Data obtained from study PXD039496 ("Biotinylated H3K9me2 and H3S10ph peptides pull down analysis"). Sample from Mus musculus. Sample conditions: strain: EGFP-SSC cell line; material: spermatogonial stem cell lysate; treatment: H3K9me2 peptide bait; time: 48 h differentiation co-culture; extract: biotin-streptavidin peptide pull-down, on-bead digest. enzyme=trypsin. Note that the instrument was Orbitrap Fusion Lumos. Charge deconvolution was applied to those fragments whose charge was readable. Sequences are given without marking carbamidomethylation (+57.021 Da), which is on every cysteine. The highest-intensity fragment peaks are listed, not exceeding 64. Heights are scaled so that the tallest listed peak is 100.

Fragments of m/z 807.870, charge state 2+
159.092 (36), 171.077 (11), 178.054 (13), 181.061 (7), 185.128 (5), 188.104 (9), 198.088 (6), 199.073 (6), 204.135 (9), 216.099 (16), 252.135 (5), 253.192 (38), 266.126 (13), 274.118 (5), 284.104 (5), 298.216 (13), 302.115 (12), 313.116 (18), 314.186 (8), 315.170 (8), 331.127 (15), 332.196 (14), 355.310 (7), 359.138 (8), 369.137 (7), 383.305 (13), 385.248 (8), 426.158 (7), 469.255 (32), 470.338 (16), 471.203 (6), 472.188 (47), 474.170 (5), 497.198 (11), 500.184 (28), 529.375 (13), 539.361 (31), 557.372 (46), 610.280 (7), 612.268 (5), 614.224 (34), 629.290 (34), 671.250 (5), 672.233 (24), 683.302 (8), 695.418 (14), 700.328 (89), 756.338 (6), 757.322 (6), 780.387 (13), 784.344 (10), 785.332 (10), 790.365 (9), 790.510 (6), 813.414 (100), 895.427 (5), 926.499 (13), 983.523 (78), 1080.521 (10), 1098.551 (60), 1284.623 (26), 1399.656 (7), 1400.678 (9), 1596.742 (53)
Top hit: QSDWDGIIACHQGK (prob. 99%)
PTMs: only the fixed ones | Molecular formula: C68H103N21O23S | Share of listed intensity explained: 66% | Cleavages seen: 11 of 13 | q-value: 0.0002 | Source protein: WD repeat domain 36 (Wdr36, Q3TAQ9) | Location: 401-414 | Organism: Mus musculus | Observed mass: 1613.725 Da
Peak annotations: y7 at 813.414 | y6 at 700.328 | y9 at 983.523 | y10 at 1098.551 | immonium W at 159.092 | b5-H2O at 614.224 | y5 at 629.290 | y4 at 469.255 | b4-NH3 at 500.184 | y11 at 1284.623 | b6-NH3 at 672.233 | b3-H2O at 313.116 | b2 at 216.099 | b3 at 331.127 | y3 at 332.196 | internal IIA at 298.216 | internal HQ at 266.126 | y8 at 926.499 | internal DW at 302.115 | internal ACHQ at 497.198 | b7-H2O at 784.344 | y10-H2O at 1080.521 | b7-NH3 at 785.332 | a2 at 188.104 | y2 at 204.135 | y3-NH3 at 315.170 | y3-H2O at 314.186 | y6-NH3 at 683.302 | internal WDG at 359.138 | internal CHQ at 426.158 | y12 at 1399.656 | internal ACH at 369.137 | b2-H2O at 198.088 | b2-NH3 at 199.073 | b6-H2O at 671.250 | y5-NH3 at 612.268 | internal DWDG at 474.170